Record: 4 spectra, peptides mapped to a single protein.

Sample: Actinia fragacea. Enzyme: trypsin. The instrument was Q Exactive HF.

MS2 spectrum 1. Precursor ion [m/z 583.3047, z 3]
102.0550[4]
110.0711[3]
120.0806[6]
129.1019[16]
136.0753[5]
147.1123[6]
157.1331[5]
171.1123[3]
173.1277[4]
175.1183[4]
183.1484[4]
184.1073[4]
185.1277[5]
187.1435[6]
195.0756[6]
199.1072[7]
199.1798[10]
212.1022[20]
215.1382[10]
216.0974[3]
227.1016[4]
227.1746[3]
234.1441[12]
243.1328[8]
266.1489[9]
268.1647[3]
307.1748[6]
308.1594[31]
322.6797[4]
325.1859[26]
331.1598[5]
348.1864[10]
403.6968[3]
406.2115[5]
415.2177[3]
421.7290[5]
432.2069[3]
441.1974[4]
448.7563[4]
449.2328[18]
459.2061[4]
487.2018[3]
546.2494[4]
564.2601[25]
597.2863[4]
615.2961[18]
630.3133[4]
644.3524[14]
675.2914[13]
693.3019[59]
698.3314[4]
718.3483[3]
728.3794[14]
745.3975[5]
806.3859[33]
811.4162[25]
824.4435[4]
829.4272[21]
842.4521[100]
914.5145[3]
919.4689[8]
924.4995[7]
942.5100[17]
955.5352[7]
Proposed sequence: KLEEDLTLIEDTNSK (0.99)
Explained peaks:
102.0550,imm(E)
129.1019,y1-18
147.1123,y1
187.1435,internal-LT-28
199.1798,internal-LI-28
215.1382,internal-LT
216.0974,internal-TN
227.1746,internal-LI
234.1441,y2
243.1328,internal-LE
331.1598,y3-17
348.1864,y3
403.6968,y7^2
406.2115,b7-18^2
415.2177,b7^2
432.2069,y4-17
449.2328,y4
459.2061,internal-EDLT
487.2018,internal-LEED
546.2494,y5-18
564.2601,y5
597.2863,b5-18
615.2961,b5
675.2914,y6-18
693.3019,y6
728.3794,b6
806.3859,y7
811.4162,b7-18
829.4272,b7
914.5145,a8
919.4689,y8
924.4995,b8-18
942.5100,b8

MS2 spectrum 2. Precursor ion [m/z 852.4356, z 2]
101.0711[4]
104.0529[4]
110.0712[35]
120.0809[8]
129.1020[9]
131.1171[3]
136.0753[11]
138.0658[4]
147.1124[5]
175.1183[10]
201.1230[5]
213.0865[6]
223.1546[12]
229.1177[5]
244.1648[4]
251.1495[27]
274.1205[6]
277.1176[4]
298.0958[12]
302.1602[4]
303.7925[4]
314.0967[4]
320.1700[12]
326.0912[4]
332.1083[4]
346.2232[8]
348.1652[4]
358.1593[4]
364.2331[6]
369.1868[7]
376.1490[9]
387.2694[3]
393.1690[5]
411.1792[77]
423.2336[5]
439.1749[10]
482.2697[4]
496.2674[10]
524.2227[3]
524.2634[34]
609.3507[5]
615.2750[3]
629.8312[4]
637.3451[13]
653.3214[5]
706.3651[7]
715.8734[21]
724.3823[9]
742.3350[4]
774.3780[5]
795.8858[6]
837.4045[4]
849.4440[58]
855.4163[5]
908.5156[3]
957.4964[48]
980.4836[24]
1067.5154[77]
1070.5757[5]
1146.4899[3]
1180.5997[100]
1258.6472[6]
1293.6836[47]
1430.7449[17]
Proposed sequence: IC[Carbamidomethyl]HLLSMPVTEFTR (0.99)
Explained peaks:
104.0529,imm(M)
110.0712,imm(H)
120.0809,imm(F)
175.1183,y1
201.1230,internal-LS
223.1546,internal-HL-28
251.1495,internal-HL
274.1205,b2
277.1176,internal-EF
298.0958,internal-C[Carbamidomethyl]H
364.2331,internal-HLL
393.1690,b3-18
411.1792,b3
423.2336,y3
496.2674,a4
524.2634,b4
609.3507,a5
637.3451,b5
653.3214,y5
706.3651,b6-18
715.8734,y12^2
724.3823,b6
795.8858,y13^2
837.4045,b7-18
849.4440,y7
855.4163,b7
980.4836,y8
1067.5154,y9
1180.5997,y10
1293.6836,y11
1430.7449,y12

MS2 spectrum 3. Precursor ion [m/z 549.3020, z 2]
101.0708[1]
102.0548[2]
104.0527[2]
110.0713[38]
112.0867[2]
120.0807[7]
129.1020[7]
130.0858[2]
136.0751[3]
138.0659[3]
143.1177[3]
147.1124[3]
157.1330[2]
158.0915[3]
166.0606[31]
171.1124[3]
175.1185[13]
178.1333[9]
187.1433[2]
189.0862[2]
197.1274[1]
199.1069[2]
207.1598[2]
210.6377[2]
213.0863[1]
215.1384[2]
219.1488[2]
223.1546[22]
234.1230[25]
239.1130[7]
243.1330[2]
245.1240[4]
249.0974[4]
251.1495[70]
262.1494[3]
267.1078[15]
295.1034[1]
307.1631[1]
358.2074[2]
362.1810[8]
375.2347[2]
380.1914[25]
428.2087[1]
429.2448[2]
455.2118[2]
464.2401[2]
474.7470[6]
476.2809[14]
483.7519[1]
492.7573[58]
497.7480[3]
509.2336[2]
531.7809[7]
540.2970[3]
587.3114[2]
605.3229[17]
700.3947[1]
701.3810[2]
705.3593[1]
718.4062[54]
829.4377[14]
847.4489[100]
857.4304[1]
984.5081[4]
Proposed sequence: LHELETLSR (0.99)
Explained peaks:
102.0548,imm(E)
110.0713,imm(H)
112.0867,imm(R-17)
158.0915,y1-17
175.1185,y1
187.1433,internal-TL-28
197.1274,internal-TL-18
215.1384,internal-TL
223.1546,a2
239.1130,internal-HE-28
243.1330,internal-EL
245.1240,y2-17
249.0974,internal-HE-18
251.1495,b2
262.1494,y2
267.1078,internal-HE
358.2074,y3-17
375.2347,y3
380.1914,b3
476.2809,y4
483.7519,y8-18^2
492.7573,y8^2
509.2336,internal-HELE
540.2970,precursor-18^2
587.3114,y5-18
605.3229,y5
700.3947,y6-18
701.3810,y6-17
705.3593,b6-18
718.4062,y6
829.4377,y7-18
847.4489,y7
984.5081,y8

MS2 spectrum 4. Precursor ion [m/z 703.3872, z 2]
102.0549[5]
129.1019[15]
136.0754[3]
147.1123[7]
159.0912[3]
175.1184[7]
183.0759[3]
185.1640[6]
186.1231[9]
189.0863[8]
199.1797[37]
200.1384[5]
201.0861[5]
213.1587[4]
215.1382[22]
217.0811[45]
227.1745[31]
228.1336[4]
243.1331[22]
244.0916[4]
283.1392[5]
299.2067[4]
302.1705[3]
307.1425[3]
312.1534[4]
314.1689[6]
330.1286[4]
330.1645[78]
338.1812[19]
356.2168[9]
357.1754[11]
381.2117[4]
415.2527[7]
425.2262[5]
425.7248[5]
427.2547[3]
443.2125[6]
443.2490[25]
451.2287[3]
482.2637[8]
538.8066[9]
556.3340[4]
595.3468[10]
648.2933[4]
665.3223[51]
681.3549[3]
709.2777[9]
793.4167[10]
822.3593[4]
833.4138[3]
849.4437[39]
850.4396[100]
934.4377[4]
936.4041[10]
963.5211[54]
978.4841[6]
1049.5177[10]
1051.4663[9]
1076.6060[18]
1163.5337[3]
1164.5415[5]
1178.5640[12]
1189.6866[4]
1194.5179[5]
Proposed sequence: SELLLGKPTEYR (0.99)
Explained peaks:
102.0549,imm(E)
136.0754,imm(Y)
175.1184,y1
186.1231,internal-GK
189.0863,a2
215.1382,internal-EL-28
217.0811,b2
243.1331,internal-EL
299.2067,internal-LGK
302.1705,a3
312.1534,b3-18
330.1645,b3
338.1812,y2
415.2527,a4
425.7248,y7^2
443.2490,b4
482.2637,y8^2
538.8066,y9^2
556.3340,b5
595.3468,y10^2
648.2933,y5-17
665.3223,y5
793.4167,y6
833.4138,y7-17
850.4396,y7
963.5211,y8
1076.6060,y9
1189.6866,y10
Apparently also in the isolation window: ILEAEPANSVAYK (2+, m/z 702.87): y1 147.1123, b2 227.1745, b3 356.2168, y3 381.2117, b4 427.2547, y6 681.3549, y8 849.4437, y9 978.4841, y10 1049.5177, y11 1178.5640

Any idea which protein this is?
Myosin-10-like (LOC116307794, A0A6P8J216, Actinia tenebrosa).